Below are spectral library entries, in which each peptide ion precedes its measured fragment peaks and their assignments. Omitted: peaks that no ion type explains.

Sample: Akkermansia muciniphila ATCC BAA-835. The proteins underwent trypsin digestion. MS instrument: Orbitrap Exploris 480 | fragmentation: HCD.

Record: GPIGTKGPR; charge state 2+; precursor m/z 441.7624
BEGIN PEAKS
(127.086, 0.36) [a2]
(155.081, 0.56) [b2]
(158.093, 0.01) [y1-NH3]
(175.119, 0.06) [y1]
(183.149, 0.06) [internal PI-CO]
(211.143, 0.01) [internal PI]
(240.171, 0.06) [a3]
(250.154, 0.05) [b3-H2O]
(268.164, 0.04) [b3]
(272.171, 0.02) [y2]
(308.183, 0.06) [y6^2+]
(312.167, 0.02) [y3-NH3]
(325.187, 0.03) [b4]
(329.192, 0.14) [y3]
(364.724, 0.05) [y7^2+]
(404.245, 0.03) [y8-H2O^2+]
(408.226, 0.02) [b5-H2O]
(413.250, 0.19) [y8^2+]
(426.237, 0.02) [b5]
(432.757, 0.14) [precursor-H2O^2+]
(457.287, 0.12) [y4]
(554.331, 0.01) [b6]
(558.335, 0.15) [y5]
(597.342, 0.06) [y6-H2O]
(598.337, 0.04) [y6-NH3]
(611.350, 0.01) [b7]
(615.357, 1.00) [y6]
(710.429, 0.03) [y7-H2O]
(711.421, 0.02) [y7-NH3]
(728.441, 0.42) [y7]
END PEAKS
Estimated confidence: very high

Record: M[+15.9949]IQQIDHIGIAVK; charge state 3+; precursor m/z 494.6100
BEGIN PEAKS
(101.071, 0.16) [Imm-Q]
(110.071, 0.27) [Imm-H]
(129.102, 0.55) [y1-H2O]
(130.086, 0.37) [y1-NH3]
(147.113, 0.60) [y1]
(197.128, 0.05) [b2-CH4SO]
(233.132, 1.00) [a2]
(242.149, 0.14) [internal IQ]
(246.181, 0.19) [y2]
(257.123, 0.09) [internal QQ]
(261.126, 0.12) [b2]
(317.218, 0.18) [y3]
(325.188, 0.10) [b3-CH4SO]
(369.237, 0.17) [y7^2+]
(389.183, 0.10) [b3]
(426.748, 0.11) [y8^2+]
(453.245, 0.06) [b4-CH4SO]
(473.276, 0.74) [precursor-CH4SO^3+]
(483.294, 0.12) [y9^2+]
(487.324, 0.58) [y5]
(488.934, 0.07) [precursor-NH3^3+]
(526.760, 0.07) [b9^2+]
(538.315, 0.17) [y10-H2O^2+]
(538.809, 0.33) [y10-NH3^2+]
(547.322, 0.11) [y10^2+]
(600.408, 0.29) [y6]
(602.345, 0.41) [y11-H2O^2+]
(602.838, 0.77) [y11-NH3^2+]
(611.347, 0.10) [y11^2+]
(667.893, 0.09) [y12^2+]
(737.465, 0.18) [y7]
(852.492, 0.20) [y8]
(965.579, 0.17) [y9]
(1052.527, 0.05) [b9]
(1093.643, 0.05) [y10]
END PEAKS
Estimated confidence: very high

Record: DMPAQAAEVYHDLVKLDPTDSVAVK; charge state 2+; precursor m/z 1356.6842
BEGIN PEAKS
(129.102, 0.03) [y1-H2O]
(147.113, 0.03) [y1]
(169.096, 0.03) [internal PA]
(219.080, 0.03) [a2]
(297.155, 0.17) [internal PAQ]
(314.135, 0.03) [internal DPT]
(317.218, 0.11) [y3]
(368.194, 0.05) [internal PAQA]
(415.166, 0.04) [b4]
(416.287, 0.05) [y4]
(439.232, 0.04) [internal PAQAA]
(503.319, 0.31) [y5]
(543.222, 0.05) [b5]
(568.269, 0.07) [internal PAQAAE]
(597.244, 0.03) [b6-NH3]
(614.263, 0.11) [b6]
(618.347, 0.04) [y6]
(685.302, 0.06) [b7]
(814.342, 0.11) [b8]
(816.446, 1.00) [y8]
(900.481, 0.03) [y16^2+]
(913.410, 0.12) [b9]
(931.475, 0.16) [y9]
(1026.543, 0.06) [y10-H2O]
(1044.562, 0.11) [y10]
(1050.058, 0.03) [y19^2+]
(1050.557, 0.05) [y19^2+ 13C]
(1076.481, 0.07) [b10]
(1085.566, 0.06) [y20^2+]
(1149.054, 0.03) [b21^2+]
(1172.652, 0.20) [y11]
(1190.067, 0.03) [b22-NH3^2+]
(1198.583, 0.04) [b22^2+]
(1199.081, 0.09) [b22^2+ 13C]
(1213.524, 0.07) [b11]
(1225.124, 0.04) [y23-NH3^2+]
(1225.602, 0.04) [b23-NH3^2+]
(1233.653, 0.23) [y23^2+]
(1271.721, 0.06) [y12]
(1275.133, 0.04) [b24-NH3^2+]
(1283.652, 0.12) [b24^2+]
(1290.662, 0.04) [y24-NH3^2+]
(1328.555, 0.10) [b12]
(1347.680, 0.13) [precursor-H2O^2+]
(1348.175, 0.38) [precursor-NH3^2+]
(1384.806, 0.08) [y13]
(1441.633, 0.06) [b13]
(1499.830, 0.10) [y14]
(1540.711, 0.18) [b14]
(1636.869, 0.10) [y15]
(1668.800, 0.03) [b15]
(1763.883, 0.03) [b16-H2O]
(1764.885, 0.04) [b16-NH3]
(1781.917, 0.05) [b16]
(1799.939, 0.08) [y16]
(1896.924, 0.21) [b17]
END PEAKS
Estimated confidence: very high

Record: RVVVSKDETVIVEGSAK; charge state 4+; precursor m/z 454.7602
BEGIN PEAKS
(102.055, 0.10) [Imm-E]
(129.102, 0.19) [y1-H2O]
(130.086, 0.05) [y1-NH3]
(147.113, 0.13) [y1]
(185.165, 0.13) [internal VI-CO]
(201.123, 0.52) [y2-NH3]
(213.159, 0.06) [internal VI]
(218.151, 0.11) [y2]
(229.117, 0.06) [internal VE]
(245.075, 0.06) [internal DE]
(256.176, 0.04) [b2]
(295.659, 0.07) [y6^2+]
(305.181, 0.08) [y3]
(327.246, 0.04) [a3]
(328.114, 0.03) [internal DET-H2O]
(344.188, 0.06) [y4-H2O]
(346.122, 0.03) [internal DET]
(352.201, 0.04) [y7^2+]
(362.203, 0.47) [y4]
(383.728, 0.04) [b7-H2O^2+]
(392.738, 0.19) [b7^2+]
(443.255, 0.07) [y9-H2O^2+]
(448.248, 0.04) [b8-H2O^2+]
(457.261, 0.17) [b8^2+]
(473.234, 0.23) [y5-H2O]
(491.245, 0.87) [y5]
(498.777, 0.42) [b9-H2O^2+]
(507.784, 0.31) [b9^2+]
(523.325, 0.04) [b5-H2O]
(541.348, 0.18) [b5]
(548.311, 0.44) [b10-H2O^2+]
(557.316, 0.39) [b10^2+]
(573.293, 0.05) [y6-NH3]
(590.313, 1.00) [y6]
(604.847, 0.07) [b11-H2O^2+]
(613.850, 0.09) [b11^2+]
(651.426, 0.03) [b6-H2O]
(669.435, 0.10) [b6]
(703.396, 0.27) [y7]
(784.470, 0.17) [b7]
(913.505, 0.13) [b8]
END PEAKS
Estimated confidence: very high

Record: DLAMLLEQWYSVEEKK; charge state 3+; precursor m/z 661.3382
BEGIN PEAKS
(101.071, 0.05) [Imm-Q]
(104.053, 0.04) [Imm-M]
(129.102, 0.23) [y1-H2O]
(136.076, 0.03) [Imm-Y]
(147.113, 0.07) [y1]
(157.134, 0.09) [internal LA-CO]
(159.092, 0.08) [Imm-W]
(175.091, 0.09) [internal AM-CO]
(185.128, 0.14) [internal LA]
(199.181, 0.07) [internal LL-CO]
(201.123, 1.00) [a2]
(203.085, 0.14) [internal AM]
(215.138, 0.05) [internal LE-CO]
(217.137, 0.11) [internal ML-CO]
(227.175, 0.06) [internal LL]
(229.118, 0.45) [b2]
(240.097, 0.03) [internal EQ-H2O]
(243.133, 0.06) [internal LE]
(245.132, 0.11) [internal ML]
(258.107, 0.04) [internal EQ]
(275.208, 0.05) [y2]
(300.155, 0.26) [b3]
(316.170, 0.13) [internal LAM]
(358.216, 0.08) [internal MLL]
(371.193, 0.05) [internal LEQ]
(404.250, 0.04) [y3]
(429.253, 0.03) [internal LAML]
(431.196, 0.04) [b4]
(533.297, 0.10) [y4]
(544.280, 0.03) [b5]
(589.796, 0.04) [y9-H2O^2+]
(590.290, 0.04) [y9-NH3^2+]
(598.808, 0.05) [y9^2+]
(632.362, 0.05) [y5]
(654.322, 0.05) [y10-H2O^2+]
(657.371, 0.03) [b6]
(719.391, 0.23) [y6]
(719.865, 0.17) [y11^2+]
(776.408, 0.18) [y12^2+]
(841.925, 0.11) [y13^2+]
(842.425, 0.13) [y13^2+ 13C]
(877.444, 0.18) [y14^2+]
(882.458, 0.24) [y7]
(925.472, 0.03) [y15-NH3^2+]
(1068.534, 0.23) [y8]
(1196.597, 0.13) [y9]
(1325.634, 0.18) [y10]
(1438.724, 0.08) [y11]
END PEAKS
Estimated confidence: very high